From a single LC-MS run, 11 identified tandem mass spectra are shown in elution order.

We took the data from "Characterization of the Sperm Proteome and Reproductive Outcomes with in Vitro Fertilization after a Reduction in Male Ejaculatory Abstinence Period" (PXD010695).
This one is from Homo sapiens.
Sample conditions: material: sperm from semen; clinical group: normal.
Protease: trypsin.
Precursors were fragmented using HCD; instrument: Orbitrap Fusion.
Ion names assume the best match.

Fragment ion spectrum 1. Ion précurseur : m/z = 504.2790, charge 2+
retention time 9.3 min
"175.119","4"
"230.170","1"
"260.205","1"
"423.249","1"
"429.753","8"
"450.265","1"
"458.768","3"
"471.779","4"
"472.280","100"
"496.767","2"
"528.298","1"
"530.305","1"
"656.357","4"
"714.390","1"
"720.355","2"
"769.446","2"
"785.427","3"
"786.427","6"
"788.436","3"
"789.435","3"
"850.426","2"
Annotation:
- 175.119: y1
- 230.170: cleaved tag
- 472.280: precursor-CH4SO^2+
- 528.298: b4-CH4SO
- 656.357: b5-CH4SO
- 720.355: b5
- 769.446: b6-CH4SO
Plausible peptides: {"[TMT6plex]-GTGM[Oxidation]QIR": 0.90}
Cleavages seen: 2 of 6
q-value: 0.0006
Species: Homo sapiens
Precursor neutral mass: 1006.543 Da
Stretches of unproven order: G1-Q5

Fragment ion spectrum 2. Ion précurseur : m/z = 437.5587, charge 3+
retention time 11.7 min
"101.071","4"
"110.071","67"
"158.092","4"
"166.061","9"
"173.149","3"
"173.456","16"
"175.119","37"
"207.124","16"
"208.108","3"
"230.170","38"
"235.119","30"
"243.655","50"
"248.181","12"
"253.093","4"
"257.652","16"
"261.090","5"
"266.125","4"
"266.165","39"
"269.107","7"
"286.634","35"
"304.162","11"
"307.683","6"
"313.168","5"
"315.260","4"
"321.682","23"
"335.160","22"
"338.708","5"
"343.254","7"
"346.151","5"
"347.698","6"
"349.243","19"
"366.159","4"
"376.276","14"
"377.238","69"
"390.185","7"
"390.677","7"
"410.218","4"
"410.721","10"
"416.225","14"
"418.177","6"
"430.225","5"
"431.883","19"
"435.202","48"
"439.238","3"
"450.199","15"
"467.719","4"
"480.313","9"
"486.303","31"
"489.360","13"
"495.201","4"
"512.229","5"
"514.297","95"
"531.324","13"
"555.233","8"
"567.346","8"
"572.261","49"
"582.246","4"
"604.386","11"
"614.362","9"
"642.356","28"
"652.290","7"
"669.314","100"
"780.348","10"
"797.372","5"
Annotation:
- 101.071: imm Q
- 110.071: imm H
- 158.092: y1-NH3
- 175.119: y1
- 207.124: int PH-CO
- 230.170: cleaved tag
- 235.119: int PH
- 257.652: b2^2+
- 261.090: int ME
- 266.125: int HQ
- 269.107: int HM
- 286.634: y4^2+
- 304.162: y2
- 313.168: b3-NH3^2+
- 321.682: b3^2+
- 335.160: y5^2+
- 349.243: a1
- 366.159: int PHM
- 377.238: b1
- 390.185: y6-H2O^2+
- 390.677: y6-NH3^2+
- 418.177: y3-NH3
- 430.225: b5-NH3^2+
- 431.883: precursor-NH3^3+
- 435.202: y3
- 467.719: y7^2+
- 486.303: a2
- 495.201: int PHME
- 514.297: b2
- 555.233: y4-NH3
- 572.261: y4
- 614.362: a3
- 642.356: b3
- 652.290: y5-NH3
- 669.314: y5
- 780.348: y6-NH3
- 797.372: y6
Plausible peptides: {"[TMT6plex]-FHQPHMER": 0.99}
Cleavages seen: 7 of 7
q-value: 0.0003
Species: Homo sapiens
Precursor neutral mass: 1309.654 Da
Stretches of unproven order: none

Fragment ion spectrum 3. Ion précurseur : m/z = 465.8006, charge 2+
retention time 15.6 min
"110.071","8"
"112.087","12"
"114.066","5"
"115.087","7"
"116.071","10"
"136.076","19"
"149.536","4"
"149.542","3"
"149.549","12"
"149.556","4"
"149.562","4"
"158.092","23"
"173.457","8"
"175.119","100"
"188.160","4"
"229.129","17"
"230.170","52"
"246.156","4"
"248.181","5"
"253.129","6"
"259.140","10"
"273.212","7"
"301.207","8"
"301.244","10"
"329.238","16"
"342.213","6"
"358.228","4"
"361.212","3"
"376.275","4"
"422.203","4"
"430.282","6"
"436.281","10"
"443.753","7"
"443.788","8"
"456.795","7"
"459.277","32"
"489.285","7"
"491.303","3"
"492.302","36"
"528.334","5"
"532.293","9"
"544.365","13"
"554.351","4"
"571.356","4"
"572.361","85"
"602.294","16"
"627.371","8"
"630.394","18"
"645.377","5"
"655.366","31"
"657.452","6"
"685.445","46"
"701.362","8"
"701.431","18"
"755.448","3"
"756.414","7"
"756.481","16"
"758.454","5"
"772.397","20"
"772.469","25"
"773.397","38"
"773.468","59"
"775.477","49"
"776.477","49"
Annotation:
- 112.087: imm R-NH3
- 158.092: y1-NH3
- 175.119: y1
- 229.129: y2-NH3
- 230.170: cleaved tag
- 246.156: y2
- 273.212: a1
- 301.207: b1
- 342.213: y3-NH3
- 358.228: b2
- 456.795: precursor-H2O^2+
- 459.277: b3
- 544.365: a4
- 554.351: b4-H2O
- 572.361: b4
- 630.394: y6
- 657.452: a5
- 685.445: b5
- 756.481: b6
Plausible peptides: {"[TMT6plex]-AGTIIAR": 0.99}
Cleavages seen: 6 of 6
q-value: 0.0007
Species: Homo sapiens
Precursor neutral mass: 929.587 Da
Stretches of unproven order: none

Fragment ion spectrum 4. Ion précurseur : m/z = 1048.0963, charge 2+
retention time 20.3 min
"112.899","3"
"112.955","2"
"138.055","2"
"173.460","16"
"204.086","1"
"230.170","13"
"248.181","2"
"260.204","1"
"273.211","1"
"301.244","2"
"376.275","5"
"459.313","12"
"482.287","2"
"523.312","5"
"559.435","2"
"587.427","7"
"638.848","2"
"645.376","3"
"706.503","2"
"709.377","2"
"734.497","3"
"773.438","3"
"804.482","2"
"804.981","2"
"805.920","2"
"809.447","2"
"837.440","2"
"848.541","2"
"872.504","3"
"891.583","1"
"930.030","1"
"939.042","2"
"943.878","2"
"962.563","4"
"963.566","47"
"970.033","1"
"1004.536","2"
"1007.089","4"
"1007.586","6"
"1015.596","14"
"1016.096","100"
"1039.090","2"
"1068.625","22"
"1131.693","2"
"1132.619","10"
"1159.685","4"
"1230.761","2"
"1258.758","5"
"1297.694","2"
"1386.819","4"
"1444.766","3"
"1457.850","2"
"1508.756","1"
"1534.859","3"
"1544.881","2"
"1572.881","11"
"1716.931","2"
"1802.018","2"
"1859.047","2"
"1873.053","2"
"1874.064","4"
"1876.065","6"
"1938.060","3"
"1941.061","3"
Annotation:
- 230.170: cleaved tag
- 376.275: y1
- 459.313: y2-CH4SO
- 523.312: y2
- 559.435: a1
- 587.427: b1
- 645.376: y4-CH4SO
- 706.503: a2
- 709.377: y4
- 734.497: b2
- 773.438: y5-CH4SO
- 837.440: y5
- 848.541: b3
- 872.504: y6-CH4SO
- 963.566: b4
- 1016.096: precursor-CH4SO^2+
- 1039.090: precursor-H2O^2+
- 1068.625: y8-CH4SO
- 1131.693: a6
- 1132.619: y8
- 1159.685: b6
- 1230.761: a7
- 1258.758: b7
- 1297.694: y10-CH4SO
- 1386.819: b8
- 1444.766: y11-CH4SO
- 1457.850: b9
- 1508.756: y11
- 1544.881: a10
- 1572.881: b10
Plausible peptides: {"[TMT6plex]-K[TMT6plex]FNDPVVQADM[Oxidation]K[TMT6plex]": 0.99}
Cleavages seen: 10 of 11
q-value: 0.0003
Species: Homo sapiens
Precursor neutral mass: 2094.178 Da
Stretches of unproven order: P5-V6

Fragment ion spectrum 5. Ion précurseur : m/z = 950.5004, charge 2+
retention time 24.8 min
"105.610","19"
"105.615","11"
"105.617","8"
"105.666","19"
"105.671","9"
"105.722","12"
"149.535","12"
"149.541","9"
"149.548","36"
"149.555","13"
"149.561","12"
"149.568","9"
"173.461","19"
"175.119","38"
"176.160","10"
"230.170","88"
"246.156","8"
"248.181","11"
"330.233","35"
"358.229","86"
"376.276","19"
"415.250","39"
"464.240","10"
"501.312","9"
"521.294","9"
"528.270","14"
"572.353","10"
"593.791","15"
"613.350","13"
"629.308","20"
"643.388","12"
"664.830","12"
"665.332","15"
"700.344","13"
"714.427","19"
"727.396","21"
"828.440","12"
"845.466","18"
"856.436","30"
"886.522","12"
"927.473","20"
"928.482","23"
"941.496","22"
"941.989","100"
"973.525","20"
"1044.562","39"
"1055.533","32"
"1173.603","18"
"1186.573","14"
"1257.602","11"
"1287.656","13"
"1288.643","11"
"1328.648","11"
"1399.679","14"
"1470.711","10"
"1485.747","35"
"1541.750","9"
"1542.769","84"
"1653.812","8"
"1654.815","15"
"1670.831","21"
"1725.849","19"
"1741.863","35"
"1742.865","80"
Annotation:
- 175.119: y1
- 230.170: cleaved tag
- 246.156: y2
- 330.233: a1
- 358.229: b1
- 415.250: b2
- 501.312: y5
- 572.353: y6
- 613.350: b4
- 643.388: y7
- 714.427: y8
- 727.396: b5
- 828.440: y9-NH3
- 845.466: y9
- 856.436: b6
- 927.473: b7
- 928.482: b7 13C
- 941.496: precursor-H2O^2+
- 941.989: precursor-NH3^2+
- 973.525: y10
- 1044.562: y11
- 1055.533: b8
- 1173.603: y12
- 1186.573: b9
- 1257.602: b10
- 1287.656: y13
- 1328.648: b11
- 1399.679: b12
- 1470.711: b13
- 1485.747: y15
- 1541.750: b14
- 1542.769: y16
Plausible peptides: {"[TMT6plex]-QGPTNEAQMAAAAALAR": 0.99}
Cleavages seen: 15 of 16
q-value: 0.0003
Species: Homo sapiens
Precursor neutral mass: 1898.986 Da
Stretches of unproven order: P3-T4

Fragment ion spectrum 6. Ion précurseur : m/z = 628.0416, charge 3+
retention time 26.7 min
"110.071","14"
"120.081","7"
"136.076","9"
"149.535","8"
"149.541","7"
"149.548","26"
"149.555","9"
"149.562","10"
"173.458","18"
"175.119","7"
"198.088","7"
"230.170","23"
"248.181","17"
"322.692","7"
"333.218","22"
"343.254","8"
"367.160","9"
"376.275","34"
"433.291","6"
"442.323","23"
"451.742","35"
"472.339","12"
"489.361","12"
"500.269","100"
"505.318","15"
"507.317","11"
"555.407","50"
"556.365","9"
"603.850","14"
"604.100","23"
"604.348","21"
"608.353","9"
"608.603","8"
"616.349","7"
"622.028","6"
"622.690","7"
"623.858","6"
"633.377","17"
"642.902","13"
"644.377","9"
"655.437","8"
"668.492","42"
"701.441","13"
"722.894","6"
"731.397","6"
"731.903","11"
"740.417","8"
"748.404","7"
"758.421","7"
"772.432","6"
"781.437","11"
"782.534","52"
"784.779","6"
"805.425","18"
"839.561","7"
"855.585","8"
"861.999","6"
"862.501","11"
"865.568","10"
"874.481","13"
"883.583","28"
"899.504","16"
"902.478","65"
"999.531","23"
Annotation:
- 230.170: cleaved tag
- 343.254: b1
- 367.160: int PPGD
- 376.275: y1
- 442.323: b2
- 451.742: y6^2+
- 500.269: y7^2+
- 505.318: y2
- 555.407: b3
- 616.349: y3-NH3
- 633.377: y3
- 668.492: b4
- 748.404: y4
- 782.534: b5
- 805.425: y5
- 855.585: a6
- 865.568: b6-H2O
- 883.583: b6
- 902.478: y6
- 999.531: y7
Plausible peptides: {"[TMT6plex]-LVLINTPPGDQEK[TMT6plex]": 0.99}
Cleavages seen: 12 of 12
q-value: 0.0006
Species: Homo sapiens
Precursor neutral mass: 1881.103 Da
Stretches of unproven order: none

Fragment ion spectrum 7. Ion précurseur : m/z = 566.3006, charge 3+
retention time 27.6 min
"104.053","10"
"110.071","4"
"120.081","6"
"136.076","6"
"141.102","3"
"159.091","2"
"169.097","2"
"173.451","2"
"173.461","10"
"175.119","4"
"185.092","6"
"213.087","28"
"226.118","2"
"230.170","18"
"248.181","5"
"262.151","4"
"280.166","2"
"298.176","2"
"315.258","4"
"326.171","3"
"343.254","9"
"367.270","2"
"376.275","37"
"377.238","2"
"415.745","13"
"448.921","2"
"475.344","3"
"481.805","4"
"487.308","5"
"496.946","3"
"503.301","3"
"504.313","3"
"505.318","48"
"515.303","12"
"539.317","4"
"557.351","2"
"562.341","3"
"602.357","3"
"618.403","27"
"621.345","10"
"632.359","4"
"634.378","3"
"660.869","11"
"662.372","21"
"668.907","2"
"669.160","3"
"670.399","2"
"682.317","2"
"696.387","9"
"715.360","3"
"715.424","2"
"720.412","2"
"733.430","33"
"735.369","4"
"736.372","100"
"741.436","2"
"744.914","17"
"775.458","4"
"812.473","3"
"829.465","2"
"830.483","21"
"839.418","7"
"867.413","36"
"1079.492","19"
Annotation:
- 104.053: imm M
- 136.076: imm Y
- 185.092: int PD-CO
- 213.087: int PD
- 230.170: cleaved tag
- 315.258: a1
- 326.171: int PDI
- 343.254: b1
- 376.275: y1
- 415.745: y5^2+
- 487.308: y2-H2O
- 505.318: y2
- 618.403: y3
- 621.345: b3
- 715.424: y4-H2O
- 733.430: y4
- 736.372: b4
- 812.473: y5-H2O
- 830.483: y5
- 839.418: a5
- 867.413: b5
- 1079.492: b7
Plausible peptides: {"[TMT6plex]-IYDDMPDIEK[TMT6plex]": 0.99}
Cleavages seen: 8 of 9
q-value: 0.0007
Species: Homo sapiens
Precursor neutral mass: 1695.880 Da
Stretches of unproven order: Y2-D3

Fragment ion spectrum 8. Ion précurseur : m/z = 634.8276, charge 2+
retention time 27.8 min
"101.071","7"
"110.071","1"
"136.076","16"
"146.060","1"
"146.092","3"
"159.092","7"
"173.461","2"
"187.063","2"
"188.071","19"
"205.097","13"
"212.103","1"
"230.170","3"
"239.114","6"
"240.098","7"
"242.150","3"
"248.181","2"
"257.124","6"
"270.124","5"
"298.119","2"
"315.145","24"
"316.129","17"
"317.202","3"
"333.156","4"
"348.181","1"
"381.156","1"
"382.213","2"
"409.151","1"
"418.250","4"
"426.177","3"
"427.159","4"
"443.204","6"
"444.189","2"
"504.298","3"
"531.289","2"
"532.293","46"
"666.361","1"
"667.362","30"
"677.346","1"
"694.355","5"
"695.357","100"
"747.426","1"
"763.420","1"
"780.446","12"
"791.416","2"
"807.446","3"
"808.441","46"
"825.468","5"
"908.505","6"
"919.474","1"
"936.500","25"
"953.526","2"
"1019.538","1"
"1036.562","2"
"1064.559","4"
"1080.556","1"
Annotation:
- 101.071: imm Q
- 136.076: imm Y
- 159.092: imm W
- 205.097: y1
- 230.170: cleaved tag
- 242.150: int IQ
- 257.124: int QQ
- 315.145: y2-H2O
- 316.129: y2-NH3
- 317.202: b1
- 333.156: y2
- 418.250: b2
- 443.204: y3-H2O
- 444.189: y3-NH3
- 504.298: a3
- 532.293: b3
- 667.362: a4
- 677.346: b4-H2O
- 695.357: b4
- 780.446: a5
- 791.416: b5-NH3
- 808.441: b5
- 908.505: a6
- 919.474: b6-NH3
- 936.500: b6
- 1036.562: a7
- 1064.559: b7
Plausible peptides: {"[TMT6plex]-STNYIQQW": 0.99}
Cleavages seen: 7 of 7
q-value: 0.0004
Species: Homo sapiens
Precursor neutral mass: 1267.641 Da
Stretches of unproven order: none

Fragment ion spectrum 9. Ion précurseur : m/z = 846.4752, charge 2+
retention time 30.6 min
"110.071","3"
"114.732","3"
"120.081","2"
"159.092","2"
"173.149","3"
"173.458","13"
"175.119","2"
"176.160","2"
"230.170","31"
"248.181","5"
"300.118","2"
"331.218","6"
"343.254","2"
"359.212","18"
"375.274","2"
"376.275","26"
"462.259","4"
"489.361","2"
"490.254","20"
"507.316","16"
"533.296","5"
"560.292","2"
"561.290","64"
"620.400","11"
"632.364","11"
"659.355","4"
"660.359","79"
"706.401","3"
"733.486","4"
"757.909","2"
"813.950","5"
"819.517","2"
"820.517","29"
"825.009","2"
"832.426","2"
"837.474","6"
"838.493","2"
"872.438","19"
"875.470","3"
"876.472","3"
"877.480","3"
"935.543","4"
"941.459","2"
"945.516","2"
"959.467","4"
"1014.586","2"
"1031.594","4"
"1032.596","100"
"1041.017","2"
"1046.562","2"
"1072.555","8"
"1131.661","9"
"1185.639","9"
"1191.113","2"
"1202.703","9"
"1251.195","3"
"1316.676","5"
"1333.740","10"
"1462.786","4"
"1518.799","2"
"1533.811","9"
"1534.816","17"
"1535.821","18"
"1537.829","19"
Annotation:
- 230.170: cleaved tag
- 300.118: int PDS
- 331.218: a1
- 359.212: b1
- 376.275: y1
- 462.259: a2
- 490.254: b2
- 507.316: y2
- 533.296: a3
- 561.290: b3
- 620.400: y3
- 632.364: a4
- 660.359: b4
- 733.486: y4
- 820.517: y5
- 837.474: precursor-H2O^2+
- 872.438: b6
- 935.543: y6
- 941.459: b7-H2O
- 959.467: b7
- 1014.586: y7-H2O
- 1032.596: y7
- 1072.555: b8
- 1131.661: y8
- 1185.639: b9
- 1202.703: y9
- 1316.676: b10
- 1333.740: y10
Plausible peptides: {"[TMT6plex]-EMAVPDSLLMK[TMT6plex]": 0.99}
Cleavages seen: 10 of 10
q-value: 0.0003
Species: Homo sapiens
Precursor neutral mass: 1690.936 Da
Stretches of unproven order: none

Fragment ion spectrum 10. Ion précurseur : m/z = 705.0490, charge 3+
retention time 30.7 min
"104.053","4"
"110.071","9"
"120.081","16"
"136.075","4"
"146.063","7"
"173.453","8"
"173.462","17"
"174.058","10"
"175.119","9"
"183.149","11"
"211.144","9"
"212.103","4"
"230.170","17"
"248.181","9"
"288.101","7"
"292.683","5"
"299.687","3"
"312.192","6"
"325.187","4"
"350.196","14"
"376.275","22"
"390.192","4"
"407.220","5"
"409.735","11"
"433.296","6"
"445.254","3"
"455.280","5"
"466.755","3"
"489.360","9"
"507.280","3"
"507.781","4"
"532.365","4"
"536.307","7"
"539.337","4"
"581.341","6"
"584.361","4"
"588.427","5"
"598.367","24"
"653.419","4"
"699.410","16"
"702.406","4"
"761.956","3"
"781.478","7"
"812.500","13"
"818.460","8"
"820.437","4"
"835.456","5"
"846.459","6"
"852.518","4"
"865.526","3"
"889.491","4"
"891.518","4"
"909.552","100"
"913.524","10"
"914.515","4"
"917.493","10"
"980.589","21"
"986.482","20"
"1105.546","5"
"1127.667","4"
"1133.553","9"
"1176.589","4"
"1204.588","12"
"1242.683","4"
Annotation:
- 104.053: imm M
- 120.081: imm F
- 146.063: a1
- 174.058: b1
- 175.119: y1
- 183.149: int PL-CO
- 211.144: int PL
- 212.103: int NP
- 230.170: cleaved tag
- 288.101: b2
- 299.687: y5^2+
- 312.192: int PLT
- 325.187: int PNI
- 455.280: y8^2+
- 581.341: y5-NH3
- 584.361: int PEK[TMT6plex]
- 598.367: y5
- 699.410: y6
- 812.500: y7
- 846.459: int PEK[TMT6plex]DF
- 909.552: y8
- 913.524: y14^2+
- 917.493: int PEK[TMT6plex]DFA
- 980.589: y9
- 986.482: b6
- 1127.667: y10
- 1133.553: b7
- 1176.589: a8
- 1204.588: b8
- 1242.683: y11
Plausible peptides: {"[Acetyl]-MNPEK[TMT6plex]DFAPLTPNIVR": 0.99}
Cleavages seen: 10 of 15
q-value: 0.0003
Species: Homo sapiens
Precursor neutral mass: 2112.125 Da
Stretches of unproven order: P3-K5, P12-V15

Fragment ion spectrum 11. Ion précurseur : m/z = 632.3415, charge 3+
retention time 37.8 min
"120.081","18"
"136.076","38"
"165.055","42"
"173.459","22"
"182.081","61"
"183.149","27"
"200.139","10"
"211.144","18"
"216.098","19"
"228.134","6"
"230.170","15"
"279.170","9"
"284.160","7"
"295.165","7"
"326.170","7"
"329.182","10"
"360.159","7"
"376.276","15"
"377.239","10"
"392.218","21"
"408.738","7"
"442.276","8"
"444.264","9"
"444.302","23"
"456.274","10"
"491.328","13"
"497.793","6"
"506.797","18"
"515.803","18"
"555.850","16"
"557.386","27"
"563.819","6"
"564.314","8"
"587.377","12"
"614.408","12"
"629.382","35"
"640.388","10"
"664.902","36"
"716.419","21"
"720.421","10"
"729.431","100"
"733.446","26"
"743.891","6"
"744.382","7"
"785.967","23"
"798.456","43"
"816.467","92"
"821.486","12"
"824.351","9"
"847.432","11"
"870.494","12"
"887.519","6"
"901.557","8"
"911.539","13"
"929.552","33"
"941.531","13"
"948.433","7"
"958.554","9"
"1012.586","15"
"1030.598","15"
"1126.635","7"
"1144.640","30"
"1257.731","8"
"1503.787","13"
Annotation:
- 136.076: imm Y
- 182.081: y1
- 183.149: int PL-CO
- 200.139: int NI-CO
- 211.144: int PL
- 216.098: int TN
- 228.134: int NI
- 230.170: cleaved tag
- 295.165: y2
- 326.170: int DPL
- 329.182: int ITN
- 360.159: int IMD
- 392.218: y3
- 444.302: b2
- 557.386: b3
- 614.408: b4
- 729.431: b5
- 798.456: b6-H2O
- 816.467: b6
- 901.557: a7
- 911.539: b7-H2O
- 929.552: b7
- 1012.586: b8-H2O
- 1030.598: b8
- 1126.635: b9-H2O
- 1144.640: b9
- 1257.731: b10
- 1503.787: b12
Plausible peptides: {"[TMT6plex]-TILGDSITNIMDPLY": 0.99}
Cleavages seen: 12 of 14
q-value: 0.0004
Species: Homo sapiens
Precursor neutral mass: 1894.003 Da
Stretches of unproven order: T1-I2, M11-D12